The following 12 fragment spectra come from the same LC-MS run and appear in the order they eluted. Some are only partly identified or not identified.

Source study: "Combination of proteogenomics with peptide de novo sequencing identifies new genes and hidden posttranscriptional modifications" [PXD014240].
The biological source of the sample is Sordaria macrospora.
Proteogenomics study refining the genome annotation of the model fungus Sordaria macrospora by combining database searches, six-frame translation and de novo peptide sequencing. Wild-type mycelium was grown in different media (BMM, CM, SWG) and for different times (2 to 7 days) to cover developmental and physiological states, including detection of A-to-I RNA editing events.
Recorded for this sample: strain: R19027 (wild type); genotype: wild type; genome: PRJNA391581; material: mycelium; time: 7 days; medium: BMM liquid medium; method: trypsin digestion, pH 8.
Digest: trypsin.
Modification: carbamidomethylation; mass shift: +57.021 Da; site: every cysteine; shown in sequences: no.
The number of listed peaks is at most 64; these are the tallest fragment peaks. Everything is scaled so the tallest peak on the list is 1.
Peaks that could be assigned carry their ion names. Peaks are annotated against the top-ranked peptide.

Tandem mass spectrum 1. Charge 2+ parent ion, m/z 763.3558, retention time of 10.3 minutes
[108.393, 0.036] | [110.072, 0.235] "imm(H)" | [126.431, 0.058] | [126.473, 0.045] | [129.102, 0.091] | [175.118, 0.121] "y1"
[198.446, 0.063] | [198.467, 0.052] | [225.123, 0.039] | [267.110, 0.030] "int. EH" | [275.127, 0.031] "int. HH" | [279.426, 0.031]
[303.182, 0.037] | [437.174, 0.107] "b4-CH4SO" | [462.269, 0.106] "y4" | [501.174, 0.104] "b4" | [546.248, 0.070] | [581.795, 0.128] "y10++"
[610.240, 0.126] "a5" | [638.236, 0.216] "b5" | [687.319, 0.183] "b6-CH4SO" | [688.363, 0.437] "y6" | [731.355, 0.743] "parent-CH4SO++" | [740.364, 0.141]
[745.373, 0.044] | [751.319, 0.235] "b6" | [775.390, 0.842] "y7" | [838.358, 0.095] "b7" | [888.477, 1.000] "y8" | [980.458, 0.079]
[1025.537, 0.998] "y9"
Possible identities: {"SM[Oxidation]EHHLSPESLSR": "99%"}
Calculated mass: 1524.6991 Da
From protein: aromatic-amino-acid transaminase (SMACR_04612, A0A8S9A1H6)

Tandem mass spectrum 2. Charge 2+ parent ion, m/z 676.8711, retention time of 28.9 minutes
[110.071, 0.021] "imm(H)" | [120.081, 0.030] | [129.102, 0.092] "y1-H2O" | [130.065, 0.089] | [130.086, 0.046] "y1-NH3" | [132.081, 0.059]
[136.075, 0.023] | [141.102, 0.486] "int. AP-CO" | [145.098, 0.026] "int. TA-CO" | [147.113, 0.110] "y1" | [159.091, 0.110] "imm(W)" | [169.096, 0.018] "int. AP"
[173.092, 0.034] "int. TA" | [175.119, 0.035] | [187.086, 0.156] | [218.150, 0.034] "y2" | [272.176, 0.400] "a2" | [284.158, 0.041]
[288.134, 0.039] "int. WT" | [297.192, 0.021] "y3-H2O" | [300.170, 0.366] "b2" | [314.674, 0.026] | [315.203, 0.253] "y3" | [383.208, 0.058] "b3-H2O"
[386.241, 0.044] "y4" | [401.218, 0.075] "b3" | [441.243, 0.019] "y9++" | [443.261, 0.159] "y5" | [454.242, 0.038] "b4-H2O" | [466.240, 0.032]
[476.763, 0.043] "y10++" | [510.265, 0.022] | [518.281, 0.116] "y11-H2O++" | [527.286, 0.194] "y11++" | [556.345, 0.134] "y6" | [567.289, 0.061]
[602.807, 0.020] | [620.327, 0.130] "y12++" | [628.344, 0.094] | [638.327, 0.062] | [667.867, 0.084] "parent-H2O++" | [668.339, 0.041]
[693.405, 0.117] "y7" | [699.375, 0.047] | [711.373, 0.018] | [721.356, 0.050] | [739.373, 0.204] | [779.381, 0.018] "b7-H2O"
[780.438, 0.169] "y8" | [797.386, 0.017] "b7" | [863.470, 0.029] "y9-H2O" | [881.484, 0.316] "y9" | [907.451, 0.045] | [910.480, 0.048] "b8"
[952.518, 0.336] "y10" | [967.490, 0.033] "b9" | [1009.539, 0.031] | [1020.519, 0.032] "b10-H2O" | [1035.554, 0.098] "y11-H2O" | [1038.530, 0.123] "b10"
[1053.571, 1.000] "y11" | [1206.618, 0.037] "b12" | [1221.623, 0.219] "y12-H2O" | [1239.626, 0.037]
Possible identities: {"LWTATSHLGAPAK": "99%"}
Calculated mass: 1351.7248 Da
From protein: Uncharacterized protein (SMACR_08187, A0A8S8ZLK3)

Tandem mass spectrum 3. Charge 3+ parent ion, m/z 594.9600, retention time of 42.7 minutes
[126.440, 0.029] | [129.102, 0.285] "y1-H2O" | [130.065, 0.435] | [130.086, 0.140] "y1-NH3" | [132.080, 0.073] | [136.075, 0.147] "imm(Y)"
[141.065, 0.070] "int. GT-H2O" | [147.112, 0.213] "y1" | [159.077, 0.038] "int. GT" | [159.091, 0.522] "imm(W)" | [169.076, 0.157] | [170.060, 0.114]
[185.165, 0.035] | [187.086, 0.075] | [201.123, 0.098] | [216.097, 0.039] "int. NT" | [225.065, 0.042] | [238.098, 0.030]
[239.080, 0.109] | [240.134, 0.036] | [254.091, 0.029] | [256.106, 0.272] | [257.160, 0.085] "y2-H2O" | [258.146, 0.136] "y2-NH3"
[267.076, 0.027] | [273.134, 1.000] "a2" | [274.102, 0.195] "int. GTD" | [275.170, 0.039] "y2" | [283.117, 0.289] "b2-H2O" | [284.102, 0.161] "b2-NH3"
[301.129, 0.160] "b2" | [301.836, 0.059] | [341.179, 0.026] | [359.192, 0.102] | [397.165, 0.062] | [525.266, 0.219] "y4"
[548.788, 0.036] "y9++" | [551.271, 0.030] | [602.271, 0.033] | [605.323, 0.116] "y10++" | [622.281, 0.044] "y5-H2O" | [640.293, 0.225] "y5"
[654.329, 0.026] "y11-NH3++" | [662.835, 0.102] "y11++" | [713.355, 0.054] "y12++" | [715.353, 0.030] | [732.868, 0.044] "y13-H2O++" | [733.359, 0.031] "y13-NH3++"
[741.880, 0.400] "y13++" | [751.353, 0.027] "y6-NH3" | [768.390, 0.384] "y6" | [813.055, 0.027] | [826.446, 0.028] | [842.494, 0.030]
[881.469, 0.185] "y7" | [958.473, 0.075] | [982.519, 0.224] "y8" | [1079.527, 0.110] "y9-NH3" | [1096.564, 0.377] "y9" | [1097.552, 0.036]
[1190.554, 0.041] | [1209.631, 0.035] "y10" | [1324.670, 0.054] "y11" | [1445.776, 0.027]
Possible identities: {"NWGTDINTIKDSYQK": "98%"}
Calculated mass: 1781.8584 Da
From protein: Glutamate pyruvate transaminase (SMACR_06144, A0A8S8ZJI5)

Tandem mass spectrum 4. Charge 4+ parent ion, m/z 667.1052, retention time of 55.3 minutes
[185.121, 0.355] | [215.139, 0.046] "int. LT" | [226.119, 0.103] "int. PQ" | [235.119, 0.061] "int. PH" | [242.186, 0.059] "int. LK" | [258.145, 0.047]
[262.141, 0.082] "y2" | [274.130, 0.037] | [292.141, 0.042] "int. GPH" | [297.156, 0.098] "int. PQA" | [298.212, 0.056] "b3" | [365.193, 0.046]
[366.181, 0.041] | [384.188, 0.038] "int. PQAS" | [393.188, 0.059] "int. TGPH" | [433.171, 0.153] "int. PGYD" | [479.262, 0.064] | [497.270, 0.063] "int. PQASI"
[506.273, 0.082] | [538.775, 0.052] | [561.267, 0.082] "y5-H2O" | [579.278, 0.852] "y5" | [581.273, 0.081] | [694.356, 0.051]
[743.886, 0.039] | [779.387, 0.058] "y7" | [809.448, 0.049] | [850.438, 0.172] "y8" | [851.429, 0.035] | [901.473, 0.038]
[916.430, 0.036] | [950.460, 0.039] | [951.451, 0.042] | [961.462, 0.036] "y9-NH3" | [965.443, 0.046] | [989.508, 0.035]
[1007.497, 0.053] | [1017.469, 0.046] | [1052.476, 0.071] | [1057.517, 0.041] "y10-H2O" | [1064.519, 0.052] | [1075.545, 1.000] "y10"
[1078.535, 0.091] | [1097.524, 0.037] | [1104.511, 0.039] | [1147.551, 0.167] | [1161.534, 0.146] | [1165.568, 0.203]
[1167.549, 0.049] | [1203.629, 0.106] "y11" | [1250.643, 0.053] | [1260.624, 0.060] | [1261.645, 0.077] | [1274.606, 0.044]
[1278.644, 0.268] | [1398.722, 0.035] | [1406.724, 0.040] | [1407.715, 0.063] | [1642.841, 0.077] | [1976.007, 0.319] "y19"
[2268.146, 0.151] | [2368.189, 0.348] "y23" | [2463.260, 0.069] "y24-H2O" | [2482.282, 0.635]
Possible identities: {"AILTGPHPEFAGASLKPQASIPGYDK": "90%"}
Calculated mass: 2664.3912 Da
From protein: BPL/LPL catalytic domain-containing protein (SMACR_00725, A0A8S9A2F1)
Apparently also in the isolation window: SGITGVVLLGSTGEAM[Oxidation]HLSR/3 at m/z 667.69, with b3 258.15, y8 916.43, y10 1104.51, y11 1161.53, y12 1274.61

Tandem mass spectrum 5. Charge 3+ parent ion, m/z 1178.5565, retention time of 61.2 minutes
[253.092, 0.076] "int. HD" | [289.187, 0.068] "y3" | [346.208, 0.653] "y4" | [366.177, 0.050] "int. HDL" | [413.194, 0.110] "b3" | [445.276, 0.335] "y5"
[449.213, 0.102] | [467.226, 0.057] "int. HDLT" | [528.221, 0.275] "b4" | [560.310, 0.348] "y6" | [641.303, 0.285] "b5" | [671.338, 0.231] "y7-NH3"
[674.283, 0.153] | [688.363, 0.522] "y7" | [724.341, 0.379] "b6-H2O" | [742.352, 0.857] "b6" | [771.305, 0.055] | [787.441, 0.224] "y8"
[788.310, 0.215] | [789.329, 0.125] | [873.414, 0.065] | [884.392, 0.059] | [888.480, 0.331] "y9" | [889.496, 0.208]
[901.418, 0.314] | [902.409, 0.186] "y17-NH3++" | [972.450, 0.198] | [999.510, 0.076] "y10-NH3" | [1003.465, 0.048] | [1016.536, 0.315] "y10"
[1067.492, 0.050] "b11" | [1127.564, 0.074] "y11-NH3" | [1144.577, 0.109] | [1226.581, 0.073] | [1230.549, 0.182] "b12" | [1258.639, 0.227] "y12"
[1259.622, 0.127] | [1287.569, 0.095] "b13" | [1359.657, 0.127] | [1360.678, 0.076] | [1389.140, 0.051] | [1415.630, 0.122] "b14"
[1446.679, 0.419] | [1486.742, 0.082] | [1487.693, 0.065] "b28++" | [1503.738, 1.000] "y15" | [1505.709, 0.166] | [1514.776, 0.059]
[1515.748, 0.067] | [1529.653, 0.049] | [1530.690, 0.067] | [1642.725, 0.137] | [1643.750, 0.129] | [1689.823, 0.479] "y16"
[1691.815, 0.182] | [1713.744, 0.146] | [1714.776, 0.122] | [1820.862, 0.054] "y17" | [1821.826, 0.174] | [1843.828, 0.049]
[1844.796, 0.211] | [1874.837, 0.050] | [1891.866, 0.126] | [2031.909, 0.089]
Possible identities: {"FQHDLTPGGGGYGQNIAMWGSTNQQTVQDVGAAK": "99%"}
Calculated mass: 3532.6430 Da
From protein: SCP domain-containing protein (SMACR_05998, A0A8S8ZAJ6)

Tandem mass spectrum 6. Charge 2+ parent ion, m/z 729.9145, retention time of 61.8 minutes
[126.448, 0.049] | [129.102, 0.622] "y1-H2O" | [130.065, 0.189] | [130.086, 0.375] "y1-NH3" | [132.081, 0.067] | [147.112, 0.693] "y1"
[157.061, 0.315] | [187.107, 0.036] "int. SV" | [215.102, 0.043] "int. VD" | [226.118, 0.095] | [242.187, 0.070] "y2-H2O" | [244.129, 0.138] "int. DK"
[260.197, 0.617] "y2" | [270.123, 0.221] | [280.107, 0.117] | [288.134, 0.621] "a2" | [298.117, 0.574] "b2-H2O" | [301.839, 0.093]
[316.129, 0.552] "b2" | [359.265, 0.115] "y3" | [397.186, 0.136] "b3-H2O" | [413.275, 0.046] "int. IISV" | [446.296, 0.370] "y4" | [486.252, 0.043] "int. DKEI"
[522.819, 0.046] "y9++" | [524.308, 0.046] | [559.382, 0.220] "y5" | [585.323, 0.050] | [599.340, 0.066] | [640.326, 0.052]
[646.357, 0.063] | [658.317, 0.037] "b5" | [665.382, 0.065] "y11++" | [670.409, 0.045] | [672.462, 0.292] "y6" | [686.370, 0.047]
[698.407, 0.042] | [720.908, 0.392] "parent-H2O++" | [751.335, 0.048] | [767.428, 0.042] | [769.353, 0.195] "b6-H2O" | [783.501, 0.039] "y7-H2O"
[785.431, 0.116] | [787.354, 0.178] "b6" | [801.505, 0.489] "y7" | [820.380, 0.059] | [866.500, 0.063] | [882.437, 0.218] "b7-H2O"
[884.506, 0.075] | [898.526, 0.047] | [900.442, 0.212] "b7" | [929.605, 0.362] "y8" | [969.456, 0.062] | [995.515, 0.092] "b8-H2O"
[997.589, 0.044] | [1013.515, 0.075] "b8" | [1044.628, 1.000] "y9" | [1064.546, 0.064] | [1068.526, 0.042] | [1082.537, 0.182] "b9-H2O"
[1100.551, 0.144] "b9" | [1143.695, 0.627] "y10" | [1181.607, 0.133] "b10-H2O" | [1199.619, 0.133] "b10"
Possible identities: {"EWVDKEIISVIK": "99%"}
Calculated mass: 1457.8130 Da
From protein: leucine--tRNA ligase (SMACR_08166, A0A8S8ZKG9)

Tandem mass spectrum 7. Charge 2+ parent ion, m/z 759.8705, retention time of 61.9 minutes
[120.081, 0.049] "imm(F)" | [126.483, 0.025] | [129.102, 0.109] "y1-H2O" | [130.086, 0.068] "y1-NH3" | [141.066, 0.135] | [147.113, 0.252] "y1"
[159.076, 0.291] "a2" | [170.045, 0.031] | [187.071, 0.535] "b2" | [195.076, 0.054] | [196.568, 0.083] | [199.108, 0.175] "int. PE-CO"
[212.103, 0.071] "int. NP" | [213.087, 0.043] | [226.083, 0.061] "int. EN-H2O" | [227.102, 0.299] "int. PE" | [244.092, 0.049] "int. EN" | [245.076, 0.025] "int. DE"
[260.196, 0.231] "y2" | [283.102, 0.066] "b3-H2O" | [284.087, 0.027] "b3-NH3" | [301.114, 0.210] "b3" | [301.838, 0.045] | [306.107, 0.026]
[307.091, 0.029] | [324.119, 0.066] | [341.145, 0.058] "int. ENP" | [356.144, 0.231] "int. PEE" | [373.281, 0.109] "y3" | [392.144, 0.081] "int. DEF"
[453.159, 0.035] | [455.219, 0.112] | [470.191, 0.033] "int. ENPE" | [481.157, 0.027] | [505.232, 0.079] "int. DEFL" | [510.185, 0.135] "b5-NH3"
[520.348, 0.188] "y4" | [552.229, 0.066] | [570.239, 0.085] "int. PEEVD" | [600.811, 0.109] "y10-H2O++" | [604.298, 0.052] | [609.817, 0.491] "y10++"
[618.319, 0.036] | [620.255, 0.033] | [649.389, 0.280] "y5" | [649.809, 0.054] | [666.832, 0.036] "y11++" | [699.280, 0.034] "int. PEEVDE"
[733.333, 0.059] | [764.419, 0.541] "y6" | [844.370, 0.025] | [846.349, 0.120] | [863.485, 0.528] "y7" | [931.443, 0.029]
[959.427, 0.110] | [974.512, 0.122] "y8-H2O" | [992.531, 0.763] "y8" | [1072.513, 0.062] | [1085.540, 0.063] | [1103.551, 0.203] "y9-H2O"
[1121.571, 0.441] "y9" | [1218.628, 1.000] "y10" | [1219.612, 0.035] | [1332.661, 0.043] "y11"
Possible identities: {"GENPEEVDEFLLK": "99%"}
Calculated mass: 1517.7250 Da
From protein: Amine oxidase domain-containing protein (SMACR_03182, A0A8S9A187)

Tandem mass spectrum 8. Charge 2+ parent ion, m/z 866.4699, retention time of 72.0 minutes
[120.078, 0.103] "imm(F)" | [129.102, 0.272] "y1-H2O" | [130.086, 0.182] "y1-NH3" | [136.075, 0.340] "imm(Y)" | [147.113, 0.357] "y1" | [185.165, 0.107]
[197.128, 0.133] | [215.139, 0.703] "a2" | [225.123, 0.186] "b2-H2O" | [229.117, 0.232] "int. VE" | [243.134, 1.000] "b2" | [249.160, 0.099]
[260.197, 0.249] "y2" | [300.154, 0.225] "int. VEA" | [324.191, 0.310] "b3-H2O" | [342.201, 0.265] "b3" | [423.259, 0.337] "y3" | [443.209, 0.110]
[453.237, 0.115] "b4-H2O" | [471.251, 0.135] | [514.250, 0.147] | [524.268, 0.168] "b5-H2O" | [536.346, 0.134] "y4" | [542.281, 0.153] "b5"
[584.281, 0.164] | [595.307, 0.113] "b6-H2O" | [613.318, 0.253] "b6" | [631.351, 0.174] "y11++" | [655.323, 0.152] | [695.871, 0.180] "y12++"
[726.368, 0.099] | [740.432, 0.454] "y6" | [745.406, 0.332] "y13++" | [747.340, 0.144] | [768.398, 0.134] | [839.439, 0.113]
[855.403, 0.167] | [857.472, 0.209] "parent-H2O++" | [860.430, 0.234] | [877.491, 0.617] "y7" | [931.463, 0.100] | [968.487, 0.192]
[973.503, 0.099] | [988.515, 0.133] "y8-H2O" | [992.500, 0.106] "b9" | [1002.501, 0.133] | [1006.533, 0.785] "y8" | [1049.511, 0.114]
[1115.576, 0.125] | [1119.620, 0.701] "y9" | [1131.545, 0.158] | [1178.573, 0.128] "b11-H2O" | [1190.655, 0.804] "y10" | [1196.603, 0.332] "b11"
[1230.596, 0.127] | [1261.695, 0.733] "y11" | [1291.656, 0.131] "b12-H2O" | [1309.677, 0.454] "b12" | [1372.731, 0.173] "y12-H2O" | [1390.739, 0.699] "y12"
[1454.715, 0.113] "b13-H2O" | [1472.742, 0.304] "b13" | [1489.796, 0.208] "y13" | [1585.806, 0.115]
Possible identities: {"ELVEAAIEHGFIYIK": "99%"}
Calculated mass: 1730.9243 Da
From protein: Fe2OG dioxygenase domain-containing protein (SMACR_04050, A0A8S8ZRS4)

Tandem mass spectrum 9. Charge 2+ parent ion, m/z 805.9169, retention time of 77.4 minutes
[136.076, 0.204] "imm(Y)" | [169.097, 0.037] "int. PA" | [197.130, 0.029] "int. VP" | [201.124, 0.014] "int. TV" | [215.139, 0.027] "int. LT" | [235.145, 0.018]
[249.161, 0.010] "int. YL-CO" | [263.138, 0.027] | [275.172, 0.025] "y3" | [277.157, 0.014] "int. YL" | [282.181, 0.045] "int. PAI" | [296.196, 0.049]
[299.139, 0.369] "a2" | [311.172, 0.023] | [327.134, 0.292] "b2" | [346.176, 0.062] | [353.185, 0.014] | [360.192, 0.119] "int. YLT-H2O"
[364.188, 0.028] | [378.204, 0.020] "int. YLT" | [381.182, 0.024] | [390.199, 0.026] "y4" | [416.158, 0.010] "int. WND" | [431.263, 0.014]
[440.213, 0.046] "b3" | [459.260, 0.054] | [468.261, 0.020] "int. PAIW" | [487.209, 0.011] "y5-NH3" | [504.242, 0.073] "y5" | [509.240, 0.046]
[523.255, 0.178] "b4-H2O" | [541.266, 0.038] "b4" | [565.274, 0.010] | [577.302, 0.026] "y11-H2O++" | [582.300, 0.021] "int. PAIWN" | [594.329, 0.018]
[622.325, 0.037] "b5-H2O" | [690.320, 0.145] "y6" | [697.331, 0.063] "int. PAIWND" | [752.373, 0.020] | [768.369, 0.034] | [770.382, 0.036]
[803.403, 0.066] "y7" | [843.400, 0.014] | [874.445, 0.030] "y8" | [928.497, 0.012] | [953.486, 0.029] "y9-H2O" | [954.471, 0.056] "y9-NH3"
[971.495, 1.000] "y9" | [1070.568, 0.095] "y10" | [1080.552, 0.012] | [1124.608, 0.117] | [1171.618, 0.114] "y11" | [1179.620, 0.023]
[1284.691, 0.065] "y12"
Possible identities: {"YYLTVPAIWNDAGK": "99%"}
Calculated mass: 1609.8140 Da
From protein: Uncharacterized protein (SMACR_01267, A0A8S9A063)
Apparently also in the isolation window: HLGFDSIPVNVIPVTQAQPVER/3 at m/z 806.10, with b7 770.38, b10 1080.55, y10 1124.61, b11 1179.62

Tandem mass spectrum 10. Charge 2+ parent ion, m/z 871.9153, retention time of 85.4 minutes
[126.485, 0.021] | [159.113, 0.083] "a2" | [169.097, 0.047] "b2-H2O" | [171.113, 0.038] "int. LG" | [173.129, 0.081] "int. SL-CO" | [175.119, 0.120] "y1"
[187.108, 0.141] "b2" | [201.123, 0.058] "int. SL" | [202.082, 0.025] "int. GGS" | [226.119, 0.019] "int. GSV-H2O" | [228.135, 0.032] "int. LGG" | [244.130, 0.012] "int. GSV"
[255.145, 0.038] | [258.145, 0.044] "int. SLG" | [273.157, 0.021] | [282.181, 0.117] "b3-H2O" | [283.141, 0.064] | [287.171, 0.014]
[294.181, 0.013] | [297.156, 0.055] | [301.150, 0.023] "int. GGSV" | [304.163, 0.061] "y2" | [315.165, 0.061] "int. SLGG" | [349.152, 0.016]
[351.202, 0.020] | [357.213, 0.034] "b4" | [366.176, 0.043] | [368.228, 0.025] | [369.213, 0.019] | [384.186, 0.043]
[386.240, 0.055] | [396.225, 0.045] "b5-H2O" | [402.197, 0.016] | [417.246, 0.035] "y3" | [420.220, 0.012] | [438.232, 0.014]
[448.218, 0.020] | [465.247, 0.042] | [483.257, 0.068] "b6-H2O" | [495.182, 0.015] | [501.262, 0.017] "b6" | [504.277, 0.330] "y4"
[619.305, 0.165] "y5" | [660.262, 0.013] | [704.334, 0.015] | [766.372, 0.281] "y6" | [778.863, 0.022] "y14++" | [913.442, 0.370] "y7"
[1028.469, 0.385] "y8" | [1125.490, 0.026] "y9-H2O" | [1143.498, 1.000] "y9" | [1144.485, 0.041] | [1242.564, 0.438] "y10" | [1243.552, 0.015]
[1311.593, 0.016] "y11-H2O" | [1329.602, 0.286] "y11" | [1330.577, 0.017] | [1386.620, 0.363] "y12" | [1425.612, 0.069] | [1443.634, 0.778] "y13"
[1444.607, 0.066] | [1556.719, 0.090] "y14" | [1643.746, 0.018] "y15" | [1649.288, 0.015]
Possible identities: {"VSLGGSVDDFFDSLER": "99%"}
Calculated mass: 1741.8159 Da
From protein: Alpha-mannosidase (SMACR_00353, A0A8S8ZHH8)

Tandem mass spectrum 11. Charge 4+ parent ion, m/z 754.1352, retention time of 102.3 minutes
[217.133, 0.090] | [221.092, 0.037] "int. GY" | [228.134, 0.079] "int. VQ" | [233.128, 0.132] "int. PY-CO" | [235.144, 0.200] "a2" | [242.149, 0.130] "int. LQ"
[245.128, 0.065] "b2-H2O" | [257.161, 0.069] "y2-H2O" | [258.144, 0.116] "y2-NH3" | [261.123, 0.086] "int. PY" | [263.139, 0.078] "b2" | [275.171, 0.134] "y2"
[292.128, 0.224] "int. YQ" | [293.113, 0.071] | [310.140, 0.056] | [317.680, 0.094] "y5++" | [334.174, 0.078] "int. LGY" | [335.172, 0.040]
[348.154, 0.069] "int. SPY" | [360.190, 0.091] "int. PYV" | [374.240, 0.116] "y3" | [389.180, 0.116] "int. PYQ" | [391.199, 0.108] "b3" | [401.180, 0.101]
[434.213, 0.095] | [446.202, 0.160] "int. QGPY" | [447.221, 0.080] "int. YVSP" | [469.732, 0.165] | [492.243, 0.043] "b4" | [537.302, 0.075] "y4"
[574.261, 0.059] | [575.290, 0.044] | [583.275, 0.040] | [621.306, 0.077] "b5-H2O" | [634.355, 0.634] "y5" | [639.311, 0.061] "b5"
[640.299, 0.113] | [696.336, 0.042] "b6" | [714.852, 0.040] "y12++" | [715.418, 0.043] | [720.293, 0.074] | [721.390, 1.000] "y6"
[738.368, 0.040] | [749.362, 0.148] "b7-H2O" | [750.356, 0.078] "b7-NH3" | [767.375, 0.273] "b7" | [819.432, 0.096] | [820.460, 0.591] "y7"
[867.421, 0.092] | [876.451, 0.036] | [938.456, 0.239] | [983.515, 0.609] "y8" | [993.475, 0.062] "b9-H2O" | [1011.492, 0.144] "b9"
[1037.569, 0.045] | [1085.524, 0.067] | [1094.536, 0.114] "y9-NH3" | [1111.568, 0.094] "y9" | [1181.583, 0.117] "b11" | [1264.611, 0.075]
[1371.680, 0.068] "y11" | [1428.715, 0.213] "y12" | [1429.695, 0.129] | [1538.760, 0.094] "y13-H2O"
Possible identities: {"VYQTFGAPFLGYLQGPYQYVSPYVQK": "99%"}
Calculated mass: 3012.5062 Da
From protein: CAP20 protein (SMACR_08248, A0A8S8ZSI2)

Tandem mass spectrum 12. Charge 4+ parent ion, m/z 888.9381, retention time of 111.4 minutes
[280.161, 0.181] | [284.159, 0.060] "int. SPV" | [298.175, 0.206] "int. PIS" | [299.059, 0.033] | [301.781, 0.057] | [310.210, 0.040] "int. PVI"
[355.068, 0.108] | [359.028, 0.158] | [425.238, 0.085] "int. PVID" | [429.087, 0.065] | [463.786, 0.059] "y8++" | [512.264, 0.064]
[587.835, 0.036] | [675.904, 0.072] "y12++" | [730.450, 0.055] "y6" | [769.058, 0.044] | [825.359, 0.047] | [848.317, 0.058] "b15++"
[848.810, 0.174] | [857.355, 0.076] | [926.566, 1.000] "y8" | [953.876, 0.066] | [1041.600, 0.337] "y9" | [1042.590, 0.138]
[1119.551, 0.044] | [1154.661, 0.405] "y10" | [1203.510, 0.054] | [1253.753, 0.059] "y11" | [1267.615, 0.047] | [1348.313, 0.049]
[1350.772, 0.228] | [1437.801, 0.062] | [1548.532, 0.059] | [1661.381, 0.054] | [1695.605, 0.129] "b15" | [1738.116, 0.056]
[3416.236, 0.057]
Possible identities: {"DPNNSSEADSCHYAFPLPISPVIDPVTLEVIR": "60%", "anything else": "40%"}